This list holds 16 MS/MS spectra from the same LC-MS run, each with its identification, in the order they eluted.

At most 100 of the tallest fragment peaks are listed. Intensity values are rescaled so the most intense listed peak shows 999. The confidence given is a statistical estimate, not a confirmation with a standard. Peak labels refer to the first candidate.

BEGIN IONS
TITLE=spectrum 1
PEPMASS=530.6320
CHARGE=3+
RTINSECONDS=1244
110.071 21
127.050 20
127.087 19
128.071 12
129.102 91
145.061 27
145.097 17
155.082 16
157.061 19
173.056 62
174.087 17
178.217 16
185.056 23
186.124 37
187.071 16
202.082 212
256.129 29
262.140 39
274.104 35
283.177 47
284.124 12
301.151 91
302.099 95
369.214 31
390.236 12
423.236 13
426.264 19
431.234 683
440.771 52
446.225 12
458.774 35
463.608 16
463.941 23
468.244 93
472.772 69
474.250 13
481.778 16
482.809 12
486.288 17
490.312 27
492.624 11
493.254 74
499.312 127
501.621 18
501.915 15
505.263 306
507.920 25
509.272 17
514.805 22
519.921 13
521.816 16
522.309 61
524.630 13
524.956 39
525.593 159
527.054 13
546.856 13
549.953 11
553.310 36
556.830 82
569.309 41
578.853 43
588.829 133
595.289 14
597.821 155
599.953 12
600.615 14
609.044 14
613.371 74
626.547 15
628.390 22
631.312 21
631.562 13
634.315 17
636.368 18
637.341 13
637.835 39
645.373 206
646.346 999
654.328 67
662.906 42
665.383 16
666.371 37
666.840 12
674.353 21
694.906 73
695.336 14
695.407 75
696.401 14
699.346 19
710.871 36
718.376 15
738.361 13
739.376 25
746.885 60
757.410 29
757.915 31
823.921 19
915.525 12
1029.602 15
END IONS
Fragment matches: y2 262.140, y3 390.236, y10^2+ 553.310, y11^2+ 588.829, y12^2+ 645.373, y13^2+ 694.906, y13^3+ 463.608, y14^3+ 501.621, b2 202.082, b3 301.151, y11-CH4SO^2+ 556.830, y12-CH4SO^2+ 613.371, y12-H2O^2+ 636.368, y13-CH4SO^2+ 662.906, b2-NH3 185.056, b3-NH3 284.124, b5-NH3 468.244, a2 174.087, prec-H2O^3+ 524.630, prec-NH3^3+ 524.956, y13^3+ isotope 463.941, y13^2+ isotope 695.407
Suggested sequence: SNVLAAM[Oxidation]RKAAAKKD (probable)

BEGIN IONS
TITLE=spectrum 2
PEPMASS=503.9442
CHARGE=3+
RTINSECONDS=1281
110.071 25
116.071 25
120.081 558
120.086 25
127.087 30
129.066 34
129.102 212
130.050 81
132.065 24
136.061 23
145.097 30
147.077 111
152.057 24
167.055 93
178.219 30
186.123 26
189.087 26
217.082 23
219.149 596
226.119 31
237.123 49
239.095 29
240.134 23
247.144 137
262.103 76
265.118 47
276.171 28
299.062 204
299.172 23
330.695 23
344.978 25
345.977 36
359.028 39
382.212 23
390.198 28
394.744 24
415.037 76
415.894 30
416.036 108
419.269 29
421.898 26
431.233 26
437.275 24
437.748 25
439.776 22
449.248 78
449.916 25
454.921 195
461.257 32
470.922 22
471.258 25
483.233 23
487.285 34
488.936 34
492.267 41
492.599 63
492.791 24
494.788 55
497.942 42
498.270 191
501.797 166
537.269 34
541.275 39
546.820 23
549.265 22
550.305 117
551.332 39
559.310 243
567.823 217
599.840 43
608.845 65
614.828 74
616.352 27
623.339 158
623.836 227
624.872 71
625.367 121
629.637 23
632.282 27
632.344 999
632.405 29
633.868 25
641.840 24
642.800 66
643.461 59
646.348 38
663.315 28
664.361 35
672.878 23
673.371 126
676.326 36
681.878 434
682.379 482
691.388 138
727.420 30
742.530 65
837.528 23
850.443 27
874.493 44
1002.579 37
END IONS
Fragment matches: y1 147.077, y2 262.103, y3 390.198, y4 537.269, y7 850.443, y9^2+ 567.823, y10^2+ 632.344, y10^3+ 421.898, y11^2+ 681.878, y11^3+ 454.921, b2 247.144, b5^2+ 330.695, b6^2+ 394.744, b8^2+ 487.285, b11^2+ 682.379, y1-H2O 129.066, y1-NH3 130.050, y9-NH3^2+ 559.310, y10-H2O^2+ 623.339, y10-NH3^2+ 623.836, y11-H2O^2+ 672.878, b10-NH3^2+ 616.352, b11-H2O^2+ 673.371, a2 219.149, prec-H2O^3+ 497.942, prec-NH3^3+ 498.270, int(FK) 276.171, imm F 120.081
Suggested sequence: FVEKRKANFKDQ (confident)

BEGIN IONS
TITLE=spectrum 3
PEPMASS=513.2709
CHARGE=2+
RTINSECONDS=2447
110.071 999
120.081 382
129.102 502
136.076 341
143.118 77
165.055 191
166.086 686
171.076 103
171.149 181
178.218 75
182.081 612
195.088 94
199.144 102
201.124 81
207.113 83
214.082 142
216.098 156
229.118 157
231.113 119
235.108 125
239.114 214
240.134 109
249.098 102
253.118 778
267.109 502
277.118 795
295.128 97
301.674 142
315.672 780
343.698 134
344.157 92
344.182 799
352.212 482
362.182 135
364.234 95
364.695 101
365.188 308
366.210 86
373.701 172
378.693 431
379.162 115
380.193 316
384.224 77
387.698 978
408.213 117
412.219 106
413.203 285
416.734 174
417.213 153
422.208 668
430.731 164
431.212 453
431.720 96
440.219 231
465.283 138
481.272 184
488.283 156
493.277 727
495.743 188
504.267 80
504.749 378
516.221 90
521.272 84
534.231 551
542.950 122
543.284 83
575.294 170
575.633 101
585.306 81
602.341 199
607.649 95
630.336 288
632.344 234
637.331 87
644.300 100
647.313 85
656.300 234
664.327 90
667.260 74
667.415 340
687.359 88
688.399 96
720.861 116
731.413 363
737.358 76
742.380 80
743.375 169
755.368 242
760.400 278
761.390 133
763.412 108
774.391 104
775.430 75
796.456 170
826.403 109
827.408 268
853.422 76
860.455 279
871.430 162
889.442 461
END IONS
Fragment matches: y1 166.086, y2 295.128, b5 632.344, b6 731.413, b6^2+ 366.210, b7 860.455, b7^2+ 430.731, y2-H2O 277.118, y7-H2O^2+ 440.219, b2-H2O 240.134, b6-CH4SO 667.415, b7-CH4SO 796.456, prec-CH4SO^2+ 481.272, prec-H2O^2+ 504.267, imm F 120.081
Suggested sequence: KEKM[Oxidation]VVEF (probable)
Probably mixed in: HELIHGSSF (2+), giving y2 253.118, b2 267.109, b3 380.193, b4 493.277, y5 534.231, b5 630.336, y6 647.313, b6 687.359, y7 760.400, b7 774.391, y8 889.442

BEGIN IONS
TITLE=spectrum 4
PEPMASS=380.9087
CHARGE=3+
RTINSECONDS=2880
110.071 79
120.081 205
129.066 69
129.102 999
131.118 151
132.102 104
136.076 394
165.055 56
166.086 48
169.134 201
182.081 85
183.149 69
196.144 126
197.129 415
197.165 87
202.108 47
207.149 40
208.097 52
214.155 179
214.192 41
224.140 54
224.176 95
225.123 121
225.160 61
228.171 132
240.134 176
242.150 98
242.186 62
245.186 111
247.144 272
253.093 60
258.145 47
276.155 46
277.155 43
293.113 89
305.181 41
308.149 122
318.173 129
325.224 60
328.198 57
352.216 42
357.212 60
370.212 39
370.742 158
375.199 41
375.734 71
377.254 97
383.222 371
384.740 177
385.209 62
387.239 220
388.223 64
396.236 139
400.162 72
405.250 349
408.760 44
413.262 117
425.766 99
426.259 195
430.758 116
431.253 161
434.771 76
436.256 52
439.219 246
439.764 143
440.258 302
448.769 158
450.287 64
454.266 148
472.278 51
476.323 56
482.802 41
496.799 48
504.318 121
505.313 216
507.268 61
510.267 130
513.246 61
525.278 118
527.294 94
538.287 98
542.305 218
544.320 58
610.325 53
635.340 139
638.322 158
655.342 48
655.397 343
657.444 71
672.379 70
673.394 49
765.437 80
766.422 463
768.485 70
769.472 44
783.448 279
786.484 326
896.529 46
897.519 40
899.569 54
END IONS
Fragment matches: y1 132.102, y2 245.186, y5 657.444, y6 786.484, y7 899.569, y7^2+ 450.287, b2 242.150, b7 896.529, b7^2+ 448.769, b8^2+ 505.313, y6-H2O^2+ 384.740, b2-H2O 224.140, b2-NH3 225.123, b7-H2O^2+ 439.764, b7-NH3^2+ 440.258, b8-NH3^2+ 496.799, a2 214.155
Suggested sequence: IQIERQKIL (probable)

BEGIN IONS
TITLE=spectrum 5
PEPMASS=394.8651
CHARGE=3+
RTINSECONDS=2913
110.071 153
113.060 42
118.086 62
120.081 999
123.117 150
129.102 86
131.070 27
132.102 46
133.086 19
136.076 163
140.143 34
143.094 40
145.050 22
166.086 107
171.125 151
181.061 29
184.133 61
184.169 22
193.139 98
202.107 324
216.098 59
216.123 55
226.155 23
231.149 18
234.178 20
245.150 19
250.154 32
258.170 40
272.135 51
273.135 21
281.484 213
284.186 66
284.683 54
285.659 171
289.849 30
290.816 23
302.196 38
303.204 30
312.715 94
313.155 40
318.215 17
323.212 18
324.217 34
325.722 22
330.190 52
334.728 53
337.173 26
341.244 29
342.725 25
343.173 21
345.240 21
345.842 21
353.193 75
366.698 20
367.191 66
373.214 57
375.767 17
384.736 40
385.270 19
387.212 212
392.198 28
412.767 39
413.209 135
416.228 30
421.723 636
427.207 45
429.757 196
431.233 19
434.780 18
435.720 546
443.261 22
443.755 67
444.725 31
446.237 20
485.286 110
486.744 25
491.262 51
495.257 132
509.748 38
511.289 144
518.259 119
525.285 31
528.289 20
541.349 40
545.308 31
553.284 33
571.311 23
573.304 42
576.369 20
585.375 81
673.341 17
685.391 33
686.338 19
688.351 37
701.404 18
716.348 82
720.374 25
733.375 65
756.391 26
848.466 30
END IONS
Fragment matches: y1 166.086, y2 313.155, b2 272.135, b3 343.173, b5^2+ 285.659, b6 733.375, b6^2+ 367.191, b7^2+ 435.720, b5-NH3 553.284, b6-NH3 716.348, b7-NH3^2+ 427.207, imm H 110.071, imm F 120.081, imm Y 136.076
Suggested sequence: RDAARYHFF (confident)

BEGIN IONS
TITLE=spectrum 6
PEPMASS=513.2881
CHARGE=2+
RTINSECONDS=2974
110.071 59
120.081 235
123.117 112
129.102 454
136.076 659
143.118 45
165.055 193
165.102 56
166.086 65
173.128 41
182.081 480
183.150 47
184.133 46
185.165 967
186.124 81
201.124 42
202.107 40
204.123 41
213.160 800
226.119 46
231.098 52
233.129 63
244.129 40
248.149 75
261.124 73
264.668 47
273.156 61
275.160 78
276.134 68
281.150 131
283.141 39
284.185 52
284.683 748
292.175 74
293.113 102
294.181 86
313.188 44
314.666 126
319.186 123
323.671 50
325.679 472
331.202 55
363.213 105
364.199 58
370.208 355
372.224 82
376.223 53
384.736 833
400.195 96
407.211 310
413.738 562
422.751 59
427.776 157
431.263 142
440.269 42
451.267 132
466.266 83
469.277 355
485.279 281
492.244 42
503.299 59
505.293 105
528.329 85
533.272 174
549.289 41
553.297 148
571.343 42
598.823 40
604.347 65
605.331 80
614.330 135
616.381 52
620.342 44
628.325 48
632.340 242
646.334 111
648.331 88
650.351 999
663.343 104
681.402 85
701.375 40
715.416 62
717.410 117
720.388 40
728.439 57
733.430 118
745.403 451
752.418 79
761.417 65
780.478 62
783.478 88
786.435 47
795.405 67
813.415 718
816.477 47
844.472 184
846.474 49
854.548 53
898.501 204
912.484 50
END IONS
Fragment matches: y1 182.081, y2 281.150, y4 466.266, y5 553.297, y6 650.351, y6^2+ 325.679, y7 813.415, y7^2+ 407.211, y8 912.484, b2 213.160, b3 376.223, b8^2+ 422.751, y6-H2O 632.340, y7-H2O 795.405, a2 185.165, int(GK) 186.124, int(YP-CO) 233.129, int(YP) 261.124, int(SGK) 273.156, int(PSGK) 370.208, int(SGKV) 372.224, int(PSGKV) 469.277, imm Y 136.076
Suggested sequence: IVYPSGKVY (confident)
Probably mixed in: KDTFKIKF (2+), giving y1 166.086, b2 244.129, y2 294.181, b4 492.244, b5 620.342, b6 733.430, y6 783.478, y7 898.501

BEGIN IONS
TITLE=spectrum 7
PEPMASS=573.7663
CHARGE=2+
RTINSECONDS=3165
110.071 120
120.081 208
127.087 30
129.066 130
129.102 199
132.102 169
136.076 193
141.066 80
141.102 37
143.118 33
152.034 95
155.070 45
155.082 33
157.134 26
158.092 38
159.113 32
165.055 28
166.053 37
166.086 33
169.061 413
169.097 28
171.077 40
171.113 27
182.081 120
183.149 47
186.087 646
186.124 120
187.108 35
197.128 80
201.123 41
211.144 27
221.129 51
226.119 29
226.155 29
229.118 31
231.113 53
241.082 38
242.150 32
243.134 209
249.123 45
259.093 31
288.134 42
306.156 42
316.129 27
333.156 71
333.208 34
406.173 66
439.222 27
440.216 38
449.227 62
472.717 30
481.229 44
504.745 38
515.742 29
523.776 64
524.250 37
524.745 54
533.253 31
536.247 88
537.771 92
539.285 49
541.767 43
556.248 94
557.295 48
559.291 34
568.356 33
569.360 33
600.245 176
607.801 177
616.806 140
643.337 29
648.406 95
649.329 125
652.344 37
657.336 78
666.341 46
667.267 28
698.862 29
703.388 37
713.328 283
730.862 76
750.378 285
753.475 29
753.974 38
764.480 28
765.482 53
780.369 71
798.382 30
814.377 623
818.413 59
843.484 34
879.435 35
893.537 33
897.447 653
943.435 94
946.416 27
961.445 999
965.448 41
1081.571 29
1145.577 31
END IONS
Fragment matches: y1 182.081, y4 600.245, y5 713.328, y6 814.377, y7 961.445, y7^2+ 481.229, b2 186.087, b3 333.156, b6 703.388, b7 818.413, b8 965.448, y5-CH4SO 649.329, y6-CH4SO 750.378, y7-CH4SO 897.447, y7-H2O 943.435, y7-CH4SO^2+ 449.227, y7-NH3^2+ 472.717, y8-H2O^2+ 536.247, b2-NH3 169.061, b3-NH3 316.129, a2 158.092, prec-CH4SO^2+ 541.767, int(FT-CO) 221.129, int(FT-H2O) 231.113, int(FT) 249.123, imm F 120.081, imm Y 136.076
Suggested sequence: GQFTLRDM[Oxidation]Y (confident)

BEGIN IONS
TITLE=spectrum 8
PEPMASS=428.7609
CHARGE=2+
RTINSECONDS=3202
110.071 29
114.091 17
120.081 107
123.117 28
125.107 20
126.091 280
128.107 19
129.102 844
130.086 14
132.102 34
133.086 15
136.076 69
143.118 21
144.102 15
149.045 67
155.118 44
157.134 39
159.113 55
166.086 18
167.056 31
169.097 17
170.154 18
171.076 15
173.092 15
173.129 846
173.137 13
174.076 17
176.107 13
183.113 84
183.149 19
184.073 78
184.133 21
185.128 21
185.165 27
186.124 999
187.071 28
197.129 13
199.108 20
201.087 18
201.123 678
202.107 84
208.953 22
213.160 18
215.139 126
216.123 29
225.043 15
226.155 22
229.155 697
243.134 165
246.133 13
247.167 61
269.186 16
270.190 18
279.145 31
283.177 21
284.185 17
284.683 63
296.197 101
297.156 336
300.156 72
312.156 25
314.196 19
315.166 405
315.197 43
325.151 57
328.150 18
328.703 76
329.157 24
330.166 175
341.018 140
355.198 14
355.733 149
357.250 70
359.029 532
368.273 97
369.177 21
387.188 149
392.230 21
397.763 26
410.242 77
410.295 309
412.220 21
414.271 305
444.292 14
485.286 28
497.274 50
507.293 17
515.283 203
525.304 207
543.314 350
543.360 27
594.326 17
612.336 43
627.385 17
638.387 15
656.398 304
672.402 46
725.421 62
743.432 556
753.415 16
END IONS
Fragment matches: y1 132.102, y2 229.155, y3 357.250, y4 414.271, y5 543.314, y6 656.398, y6^2+ 328.703, y7 743.432, b2 201.123, b7 725.421, y1-H2O 114.091, y5-H2O 525.304, y6-H2O 638.387, b2-H2O 183.113, b3-H2O 296.197, a2 173.129, int(GKP) 283.177, int(EGK-H2O) 297.156, int(LEG) 300.156, int(SLE-H2O) 312.156, int(EGK) 315.166, int(SLE) 330.166, int(SLEG) 387.188, int(EGKP) 412.220
Suggested sequence: ISLEGKPL (probable); alternatively LSLEGKPL (unlikely)

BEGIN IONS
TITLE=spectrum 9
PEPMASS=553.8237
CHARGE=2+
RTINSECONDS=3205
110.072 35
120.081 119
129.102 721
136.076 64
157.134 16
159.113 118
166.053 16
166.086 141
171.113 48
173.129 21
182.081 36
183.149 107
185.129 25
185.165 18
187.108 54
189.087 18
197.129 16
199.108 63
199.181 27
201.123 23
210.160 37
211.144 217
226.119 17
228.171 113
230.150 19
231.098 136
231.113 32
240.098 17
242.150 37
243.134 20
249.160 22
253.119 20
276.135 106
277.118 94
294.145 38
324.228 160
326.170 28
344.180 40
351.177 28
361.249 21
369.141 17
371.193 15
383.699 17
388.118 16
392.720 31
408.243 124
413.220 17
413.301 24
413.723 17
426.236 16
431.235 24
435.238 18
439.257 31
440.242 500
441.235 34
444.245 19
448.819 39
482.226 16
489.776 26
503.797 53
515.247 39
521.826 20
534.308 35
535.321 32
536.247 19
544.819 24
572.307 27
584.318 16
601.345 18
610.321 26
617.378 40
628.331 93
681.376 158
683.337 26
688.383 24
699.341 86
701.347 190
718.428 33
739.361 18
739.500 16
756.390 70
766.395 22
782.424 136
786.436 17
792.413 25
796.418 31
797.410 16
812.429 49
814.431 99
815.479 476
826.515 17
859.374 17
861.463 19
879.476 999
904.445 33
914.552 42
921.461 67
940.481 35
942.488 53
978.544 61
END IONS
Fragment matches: y3 435.238, y4 534.308, y5 681.376, y6 782.424, y7 879.476, y7^2+ 440.242, y8 978.544, y8^2+ 489.776, b2 228.171, y5-CH4SO 617.378, y6-CH4SO 718.428, y7-CH4SO 815.479, y7-H2O 861.463, y7-CH4SO^2+ 408.243, y7-H2O^2+ 431.235, y8-CH4SO 914.552, b2-H2O 210.160, b2-NH3 211.144, prec-CH4SO^2+ 521.826, prec-H2O^2+ 544.819, int(PTFVR) 601.345, imm F 120.081
Suggested sequence: KVPTFVRM[Oxidation]L (confident)

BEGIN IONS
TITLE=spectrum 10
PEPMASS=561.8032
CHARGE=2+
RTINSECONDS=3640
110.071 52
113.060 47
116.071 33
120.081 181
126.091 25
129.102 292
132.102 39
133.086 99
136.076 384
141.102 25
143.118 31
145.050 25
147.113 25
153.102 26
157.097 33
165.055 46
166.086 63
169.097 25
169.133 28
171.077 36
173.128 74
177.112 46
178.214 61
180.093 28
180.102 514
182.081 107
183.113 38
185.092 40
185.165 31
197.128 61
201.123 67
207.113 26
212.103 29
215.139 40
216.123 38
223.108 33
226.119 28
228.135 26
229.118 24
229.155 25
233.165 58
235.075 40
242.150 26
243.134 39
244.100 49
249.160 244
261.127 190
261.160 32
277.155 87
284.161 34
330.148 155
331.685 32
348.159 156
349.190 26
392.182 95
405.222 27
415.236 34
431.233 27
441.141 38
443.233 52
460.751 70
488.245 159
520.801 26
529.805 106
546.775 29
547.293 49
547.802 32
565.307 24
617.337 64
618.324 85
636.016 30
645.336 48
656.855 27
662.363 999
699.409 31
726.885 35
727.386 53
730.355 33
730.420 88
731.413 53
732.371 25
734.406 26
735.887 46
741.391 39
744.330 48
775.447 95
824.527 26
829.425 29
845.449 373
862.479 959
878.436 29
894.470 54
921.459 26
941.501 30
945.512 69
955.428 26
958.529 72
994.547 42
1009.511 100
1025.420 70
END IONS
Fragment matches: y1 182.081, y4 565.307, y5 662.363, y5^2+ 331.685, y6 775.447, y7 862.479, y8 1009.511, b2 261.127, b3 348.159, y5-NH3 645.336, y7-NH3 845.449, y8-CH4SO 945.512, b2-CH4SO 197.128, b3-CH4SO 284.161, b3-H2O 330.148, b4-H2O 443.233, prec-CH4SO^2+ 529.805, int(SI-CO) 173.128, int(SI-H2O) 183.113, int(SI) 201.123, int(PN) 212.103, int(NL) 228.135, int(M[Oxidation]S) 235.075, imm Y 136.076
Suggested sequence: IM[Oxidation]SIPNLRY (confident)

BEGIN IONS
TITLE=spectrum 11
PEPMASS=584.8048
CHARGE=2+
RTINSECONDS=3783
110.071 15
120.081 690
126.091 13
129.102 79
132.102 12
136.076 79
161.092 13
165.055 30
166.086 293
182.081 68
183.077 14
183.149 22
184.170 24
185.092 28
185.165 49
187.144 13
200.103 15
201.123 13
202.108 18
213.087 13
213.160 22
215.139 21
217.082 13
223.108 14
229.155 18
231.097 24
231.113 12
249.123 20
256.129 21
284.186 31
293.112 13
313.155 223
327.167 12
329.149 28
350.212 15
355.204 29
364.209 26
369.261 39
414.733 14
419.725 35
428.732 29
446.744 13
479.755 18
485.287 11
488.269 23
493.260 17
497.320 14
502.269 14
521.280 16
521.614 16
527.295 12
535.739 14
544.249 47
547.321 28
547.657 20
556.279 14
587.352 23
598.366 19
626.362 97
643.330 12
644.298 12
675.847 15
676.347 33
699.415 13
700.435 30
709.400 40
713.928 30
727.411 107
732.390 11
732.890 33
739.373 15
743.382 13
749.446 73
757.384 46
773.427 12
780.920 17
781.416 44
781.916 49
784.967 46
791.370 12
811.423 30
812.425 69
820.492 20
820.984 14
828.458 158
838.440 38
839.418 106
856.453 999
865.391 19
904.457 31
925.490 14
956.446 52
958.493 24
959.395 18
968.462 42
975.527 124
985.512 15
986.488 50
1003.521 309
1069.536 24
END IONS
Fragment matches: y1 166.086, y2 313.155, y7 956.446, y8 1069.536, b2 213.160, b3 369.261, b4 497.320, b5 626.362, b6 727.411, b6^2+ 364.209, b7 856.453, b7^2+ 428.732, b8 1003.521, b8^2+ 502.269, b6-H2O 709.400, b6-H2O^2+ 355.204, b7-H2O 838.440, b7-H2O^2+ 419.725, b8-H2O 985.512, b8-NH3 986.488, b8-H2O^2+ 493.260, a2 185.165, a5 598.366, a6 699.415, a7 828.458, a8 975.527, int(ET-H2O) 213.087, int(ET) 231.097, int(LRQE) 527.295, imm F 120.081
Suggested sequence: VLRQETEFF (confident)

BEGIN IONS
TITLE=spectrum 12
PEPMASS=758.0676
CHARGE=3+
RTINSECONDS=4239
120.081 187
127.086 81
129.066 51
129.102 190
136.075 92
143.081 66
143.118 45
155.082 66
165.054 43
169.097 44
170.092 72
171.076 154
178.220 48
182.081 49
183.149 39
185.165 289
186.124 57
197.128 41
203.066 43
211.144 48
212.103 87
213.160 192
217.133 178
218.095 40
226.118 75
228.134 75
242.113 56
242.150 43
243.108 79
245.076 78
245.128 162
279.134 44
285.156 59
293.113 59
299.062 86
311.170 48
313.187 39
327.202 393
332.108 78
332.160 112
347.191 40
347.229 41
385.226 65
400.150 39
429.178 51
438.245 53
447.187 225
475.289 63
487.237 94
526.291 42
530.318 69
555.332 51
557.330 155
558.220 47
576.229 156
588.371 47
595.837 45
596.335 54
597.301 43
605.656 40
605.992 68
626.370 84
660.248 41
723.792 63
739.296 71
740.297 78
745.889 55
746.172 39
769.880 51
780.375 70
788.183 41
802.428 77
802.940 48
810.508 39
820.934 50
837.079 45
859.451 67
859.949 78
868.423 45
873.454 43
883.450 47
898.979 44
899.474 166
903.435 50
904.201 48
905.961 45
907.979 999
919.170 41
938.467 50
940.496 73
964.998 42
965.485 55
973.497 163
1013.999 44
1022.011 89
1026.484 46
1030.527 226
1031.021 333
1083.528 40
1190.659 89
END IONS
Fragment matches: y3 347.229, y4 475.289, y5 588.371, y10 1190.659, y10^2+ 595.837, y13^2+ 745.889, y14^2+ 802.428, y15^2+ 859.451, y16^2+ 907.979, y17^2+ 973.497, y18^2+ 1030.527, b2 213.160, b3 327.202, y1-H2O 129.102, y16-H2O^2+ 898.979, y18-NH3^2+ 1022.011, a2 185.165, imm F 120.081, y10^2+ isotope 596.335, y15^2+ isotope 859.949, y18^2+ isotope 1031.021
Suggested sequence: VLNMPNLNADQRNGFIQSLK (confident)

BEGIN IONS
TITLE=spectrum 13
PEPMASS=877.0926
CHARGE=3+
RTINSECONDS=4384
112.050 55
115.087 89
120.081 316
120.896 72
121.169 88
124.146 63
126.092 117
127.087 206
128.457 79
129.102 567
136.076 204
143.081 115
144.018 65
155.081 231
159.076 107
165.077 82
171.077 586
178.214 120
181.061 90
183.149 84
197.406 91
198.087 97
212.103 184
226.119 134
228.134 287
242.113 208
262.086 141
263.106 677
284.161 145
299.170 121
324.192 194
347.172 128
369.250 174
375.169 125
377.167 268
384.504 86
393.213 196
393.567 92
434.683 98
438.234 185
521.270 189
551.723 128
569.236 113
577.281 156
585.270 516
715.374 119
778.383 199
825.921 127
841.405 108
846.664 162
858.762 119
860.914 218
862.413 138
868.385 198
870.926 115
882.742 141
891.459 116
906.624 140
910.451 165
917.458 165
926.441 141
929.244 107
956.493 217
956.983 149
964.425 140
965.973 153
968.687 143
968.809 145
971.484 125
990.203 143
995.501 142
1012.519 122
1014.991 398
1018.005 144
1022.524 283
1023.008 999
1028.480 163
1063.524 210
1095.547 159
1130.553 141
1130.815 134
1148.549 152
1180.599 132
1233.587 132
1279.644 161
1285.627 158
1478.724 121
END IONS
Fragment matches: y3 377.167, y5 577.281, y9 1022.524, y15^2+ 860.914, y16^2+ 917.458, y18^2+ 1023.008, b3 324.192, b4 438.234, b5 585.270, y17-NH3^2+ 965.973, b5-CH4SO 521.270, b18-H2O^2+ 1018.005, int(LNA) 299.170, int(LNM[Oxidation]) 375.169, imm F 120.081
Suggested sequence: [Gln->pyro-Glu]-QVLNM[Oxidation]PNLNADQRNGFIQSLKDD (probable)

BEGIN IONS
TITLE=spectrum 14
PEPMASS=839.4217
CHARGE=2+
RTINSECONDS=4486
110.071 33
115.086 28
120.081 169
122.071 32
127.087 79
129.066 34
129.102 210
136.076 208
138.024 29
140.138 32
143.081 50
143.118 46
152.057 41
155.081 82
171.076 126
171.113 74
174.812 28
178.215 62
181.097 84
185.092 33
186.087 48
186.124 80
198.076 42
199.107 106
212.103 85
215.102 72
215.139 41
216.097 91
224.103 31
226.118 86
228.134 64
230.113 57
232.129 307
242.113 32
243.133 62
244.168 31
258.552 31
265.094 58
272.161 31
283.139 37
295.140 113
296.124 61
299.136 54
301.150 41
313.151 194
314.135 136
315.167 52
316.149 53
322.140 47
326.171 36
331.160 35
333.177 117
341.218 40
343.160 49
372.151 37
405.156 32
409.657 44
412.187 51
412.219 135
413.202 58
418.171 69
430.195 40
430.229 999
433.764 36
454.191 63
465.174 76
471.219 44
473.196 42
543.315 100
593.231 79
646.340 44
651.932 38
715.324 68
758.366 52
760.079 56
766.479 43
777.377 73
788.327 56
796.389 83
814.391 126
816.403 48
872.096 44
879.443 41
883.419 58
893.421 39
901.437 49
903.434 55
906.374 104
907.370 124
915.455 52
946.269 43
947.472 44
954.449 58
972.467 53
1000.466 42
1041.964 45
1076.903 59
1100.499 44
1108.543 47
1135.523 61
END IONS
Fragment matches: y2 232.129, y3 333.177, y4 430.229, y5 543.315, b2 243.133, b7 715.324, b8 814.391, b9 901.437, b10 972.467, b11 1135.523, y2-NH3 215.102, y3-H2O 315.167, y3-NH3 316.149, y4-H2O 412.219, y4-NH3 413.202, b3-H2O 326.171, b8-H2O 796.389, b9-H2O 883.419, b10-H2O 954.449, a2 215.139, int(TQA-H2O) 283.139, int(PTN-H2O) 295.140, int(TQA) 301.150, int(PTN) 313.151, int(SAY) 322.140, int(AGDV) 343.160, int(QAGD) 372.151, int(ETQA) 430.195, imm Y 136.076
Suggested sequence: IETQAGDVSAYIPTNV (confident)

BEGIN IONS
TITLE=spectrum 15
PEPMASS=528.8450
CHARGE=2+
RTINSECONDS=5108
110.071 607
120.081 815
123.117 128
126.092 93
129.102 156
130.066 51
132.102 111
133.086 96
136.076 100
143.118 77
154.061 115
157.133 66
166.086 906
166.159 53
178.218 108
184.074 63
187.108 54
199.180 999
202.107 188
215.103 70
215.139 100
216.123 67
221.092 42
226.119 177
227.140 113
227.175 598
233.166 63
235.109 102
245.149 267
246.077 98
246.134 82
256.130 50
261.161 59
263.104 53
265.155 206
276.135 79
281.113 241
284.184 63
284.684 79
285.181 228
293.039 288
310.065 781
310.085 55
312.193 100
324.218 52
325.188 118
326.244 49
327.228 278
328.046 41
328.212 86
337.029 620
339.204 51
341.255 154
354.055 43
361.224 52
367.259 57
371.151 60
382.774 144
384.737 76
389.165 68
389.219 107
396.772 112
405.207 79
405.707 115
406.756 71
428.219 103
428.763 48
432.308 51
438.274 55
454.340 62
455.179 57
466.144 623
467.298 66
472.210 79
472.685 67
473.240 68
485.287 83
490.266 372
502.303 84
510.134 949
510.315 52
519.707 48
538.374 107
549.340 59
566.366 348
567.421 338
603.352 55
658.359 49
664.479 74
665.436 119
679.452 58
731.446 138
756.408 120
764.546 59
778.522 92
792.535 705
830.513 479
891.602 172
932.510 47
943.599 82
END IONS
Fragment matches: y1 166.086, y2 265.155, y4 490.266, y5 603.352, y6 731.446, y7 830.513, y8 943.599, b2 227.175, b3 326.244, b4 454.340, b5 567.421, b6 664.479, b7 792.535, b7^2+ 396.772, b8 891.602, y4-NH3 473.240, a2 199.180, int(PQV) 325.188, int(LPQ) 339.204, int(LVK) 341.255, int(LPQV) 438.274, int(KLPQ) 467.298, imm F 120.081
Suggested sequence: LLVKLPQVF (confident)

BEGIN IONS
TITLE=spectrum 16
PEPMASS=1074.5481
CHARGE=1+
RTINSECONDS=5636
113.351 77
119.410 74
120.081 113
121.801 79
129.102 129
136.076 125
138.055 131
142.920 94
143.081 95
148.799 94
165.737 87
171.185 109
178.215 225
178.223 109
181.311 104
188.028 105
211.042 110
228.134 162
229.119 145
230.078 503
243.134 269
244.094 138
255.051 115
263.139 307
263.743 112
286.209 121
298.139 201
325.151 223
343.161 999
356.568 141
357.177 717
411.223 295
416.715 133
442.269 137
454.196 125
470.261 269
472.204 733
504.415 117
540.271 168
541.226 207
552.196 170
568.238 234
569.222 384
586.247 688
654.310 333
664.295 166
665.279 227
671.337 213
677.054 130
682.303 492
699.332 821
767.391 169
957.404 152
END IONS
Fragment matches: y2 263.139, b2 230.078, b3 343.161, b4 472.204, b5 586.247, b6 699.332, b4-H2O 454.196, b5-H2O 568.238, b5-NH3 569.222, b6-NH3 682.303, a6 671.337, int(NI) 228.134, int(DL) 229.119, int(LE) 243.134, int(EN) 244.094, int(LEN) 357.177, int(LENI) 470.261, imm F 120.081
Suggested sequence: NDLENIIPF (confident)

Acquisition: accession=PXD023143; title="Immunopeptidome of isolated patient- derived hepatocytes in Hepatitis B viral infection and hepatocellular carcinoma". Sampled organism(s): Homo sapiens. Recorded for this sample: extract: HLA-I bound peptides (immunoprecipitation). The peptides were not produced by a protease digestion step. Spectra from Orbitrap Fusion Lumos, fragmentation method HCD.